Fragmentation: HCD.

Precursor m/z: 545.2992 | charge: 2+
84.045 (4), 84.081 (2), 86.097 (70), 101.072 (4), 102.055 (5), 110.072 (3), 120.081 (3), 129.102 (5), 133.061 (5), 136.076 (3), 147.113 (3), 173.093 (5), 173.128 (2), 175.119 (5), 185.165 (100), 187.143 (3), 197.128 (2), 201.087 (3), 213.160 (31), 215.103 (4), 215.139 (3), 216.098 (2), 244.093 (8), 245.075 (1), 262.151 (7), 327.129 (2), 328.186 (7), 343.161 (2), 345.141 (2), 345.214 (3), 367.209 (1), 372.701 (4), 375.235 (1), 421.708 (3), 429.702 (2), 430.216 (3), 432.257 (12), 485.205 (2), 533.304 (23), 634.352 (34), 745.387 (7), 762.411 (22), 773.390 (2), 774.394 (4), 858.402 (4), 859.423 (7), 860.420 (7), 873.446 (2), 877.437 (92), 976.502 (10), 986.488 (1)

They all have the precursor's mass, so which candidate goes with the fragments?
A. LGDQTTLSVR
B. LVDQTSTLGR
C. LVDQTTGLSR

Answer: C
How many b and y ions does each candidate match? 2 for A, 9 for B and 11 for C.

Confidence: 99%
Explained peaks: 185.17 = a2, 877.44 = y8, 86.10 = immonium L/I, 634.35 = y6, 213.16 = b2, 533.30 = y5, 762.41 = y7, 432.26 = y4, 976.50 = y9, 244.09 = internal DQ, 860.42 = y8-18 13C, 859.42 = y8-18, 328.19 = b3, 745.39 = y7-17, 262.15 = y2, 175.12 = y1, 101.07 = immonium Q, 215.10 = internal VD, 372.70 = y7-18^2, 84.05 = immonium Q-17, 430.22 = y8-18^2, 345.14 = internal DQT, 343.16 = internal VDQ, 327.13 = internal DQT-18, 216.10 = internal DQ-28, 375.24 = y3